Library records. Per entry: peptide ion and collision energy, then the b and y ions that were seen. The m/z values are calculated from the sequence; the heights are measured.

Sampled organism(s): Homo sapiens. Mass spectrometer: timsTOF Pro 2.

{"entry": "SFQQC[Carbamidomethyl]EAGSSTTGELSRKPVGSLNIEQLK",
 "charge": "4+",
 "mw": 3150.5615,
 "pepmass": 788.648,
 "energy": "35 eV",
 "Mz": [363.166, 491.225, 517.298, 599.346, 744.425, 851.335, 906.023, 1001.563, 1035.581, 1186.643, 1261.601, 1284.516, 1318.143, 1331.179],
 "int": [85, 72, 72, 100, 35, 61, 35, 67, 82, 72, 46, 7, 83, 64],
 "annotation": ["b3", "b4", "y4", "y11²⁺", "y6", "b7", "y16²⁺", "y9", "y19²⁺", "y23²⁺", "b24²⁺", "b12", "b25²⁺", "y25²⁺"]}

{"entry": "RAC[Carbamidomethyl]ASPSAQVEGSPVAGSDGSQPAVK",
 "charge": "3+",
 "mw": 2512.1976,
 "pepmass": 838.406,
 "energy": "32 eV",
 "Mz": [414.271, 514.751, 546.245, 579.272, 606.815, 607.783, 643.298, 651.299, 686.383, 730.330, 749.359, 784.878, 792.897, 801.367, 801.410, 813.389, 888.442, 929.426, 945.464, 984.487, 986.445, 1016.501, 1028.494, 1050.474, 1157.537, 1184.053, 1212.622, 1299.654, 1301.590, 1356.675, 1485.718],
 "int": [57, 69, 84, 91, 19, 23, 63, 50, 42, 44, 49, 94, 52, 22, 54, 66, 26, 48, 56, 53, 48, 5, 59, 100, 20, 22, 47, 32, 39, 68, 20],
 "annotation": ["y4", "b10²⁺", "b5", "b11²⁺", "y13²⁺", "b12²⁺", "b6", "b13²⁺", "y7", "b7", "b15²⁺", "b16²⁺", "y17²⁺", "b8", "y8", "b17²⁺", "y9", "b9", "y10", "y21²⁺", "b21²⁺", "y11", "b10", "b22²⁺", "b11", "b25²⁺", "y13", "y14", "b13", "y15", "y16"]}

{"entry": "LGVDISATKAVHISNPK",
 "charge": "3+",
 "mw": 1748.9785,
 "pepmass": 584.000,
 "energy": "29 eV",
 "Mz": [348.195, 385.208, 498.292, 528.308, 547.819, 585.324, 626.854, 653.380, 683.396, 740.910, 753.917, 790.444],
 "int": [35, 5, 19, 18, 11, 16, 23, 8, 51, 100, 20, 93],
 "annotation": ["y6²⁺", "b4", "b5", "b11²⁺", "y10²⁺", "b6", "y12²⁺", "b13²⁺", "y13²⁺", "y14²⁺", "b15²⁺", "y15²⁺"]}

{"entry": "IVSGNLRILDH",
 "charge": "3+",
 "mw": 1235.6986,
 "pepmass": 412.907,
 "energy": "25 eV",
 "Mz": [271.104, 440.754, 469.264, 497.272, 512.780, 562.315, 653.373, 853.525, 937.521, 1024.553],
 "int": [31, 24, 26, 13, 100, 53, 20, 39, 24, 19],
 "annotation": ["y2", "y7²⁺", "y8²⁺", "y4", "y9²⁺", "y10²⁺", "y5", "b8", "y8", "y9"]}

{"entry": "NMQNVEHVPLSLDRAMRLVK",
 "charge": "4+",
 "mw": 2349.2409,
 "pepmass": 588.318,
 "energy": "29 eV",
 "Mz": [246.091, 374.149, 427.185, 437.276, 476.719, 488.192, 494.790, 515.366, 587.261, 594.848, 646.407, 651.390, 699.916, 716.303, 717.444, 739.359, 749.450, 817.980, 853.362, 873.545, 882.501, 932.035, 952.431, 989.057, 1398.825],
 "int": [7, 5, 14, 7, 6, 3, 7, 3, 8, 8, 3, 7, 100, 4, 5, 5, 31, 10, 7, 3, 13, 6, 5, 5, 3],
 "annotation": ["b2", "b3", "b7²⁺", "y7²⁺", "b8²⁺", "b4", "y8²⁺", "y4", "b5", "y10²⁺", "y5", "y11²⁺", "y12²⁺", "b6", "y6", "b13²⁺", "y13²⁺", "y14²⁺", "b7", "y7", "y15²⁺", "y16²⁺", "b8", "y17²⁺", "y12"]}

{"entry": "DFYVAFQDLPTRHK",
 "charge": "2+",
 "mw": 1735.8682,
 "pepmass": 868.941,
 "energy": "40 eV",
 "Mz": [263.103, 284.172, 426.166, 440.273, 525.234, 596.271, 638.373, 743.340, 751.457, 866.484, 871.398, 986.425, 994.543, 1099.510, 1141.611, 1212.648, 1311.717, 1453.711, 1590.770],
 "int": [40, 26, 69, 31, 32, 40, 100, 45, 35, 29, 10, 49, 36, 35, 55, 58, 24, 25, 8],
 "annotation": ["b2", "y2", "b3", "y3", "b4", "b5", "y5", "b6", "y6", "y7", "b7", "b8", "y8", "b9", "y9", "y10", "y11", "b12", "b13"]}

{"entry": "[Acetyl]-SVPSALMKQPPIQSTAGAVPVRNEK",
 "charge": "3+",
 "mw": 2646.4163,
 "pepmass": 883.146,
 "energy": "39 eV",
 "Mz": [229.118, 326.171, 421.248, 484.240, 485.277, 571.320, 597.324, 614.836, 645.368, 728.365, 742.421, 804.427, 832.460, 839.945, 841.489, 856.460, 868.456, 896.489, 912.526, 953.509, 969.548, 984.518, 1026.057, 1040.585, 1118.118, 1141.632, 1161.634, 1210.160, 1251.163, 1291.708, 1607.846],
 "int": [85, 39, 70, 51, 100, 72, 66, 70, 45, 55, 61, 75, 56, 94, 6, 37, 35, 61, 59, 61, 43, 28, 42, 39, 70, 65, 95, 78, 16, 25, 21],
 "annotation": ["b2", "b3", "y7²⁺", "b5", "y9²⁺", "y11²⁺", "b6", "y12²⁺", "y5", "b7", "y6", "b15²⁺", "y16²⁺", "b16²⁺", "y7", "b8", "b17²⁺", "y17²⁺", "y8", "b19²⁺", "y9", "b9", "y19²⁺", "y10", "y21²⁺", "y11", "y22²⁺", "y23²⁺", "b24²⁺", "b12", "b15"]}

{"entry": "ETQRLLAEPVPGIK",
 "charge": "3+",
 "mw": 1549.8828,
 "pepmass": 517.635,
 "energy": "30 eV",
 "Mz": [260.197, 305.700, 314.674, 317.218, 406.735, 414.271, 513.340, 515.257, 596.874, 610.392, 628.341, 646.354, 660.904, 711.427, 739.435, 741.425, 810.472, 812.462, 923.556, 941.505, 1036.640, 1137.626],
 "int": [18, 37, 25, 21, 25, 100, 51, 30, 17, 72, 46, 20, 24, 17, 34, 27, 25, 47, 20, 48, 8, 4],
 "annotation": ["y2", "y6²⁺", "b5²⁺", "y3", "b7²⁺", "y4", "y5", "b4", "y11²⁺", "y6", "b5", "b12²⁺", "y12²⁺", "y13²⁺", "y7", "b6", "y8", "b7", "y9", "b8", "y10", "b10"]}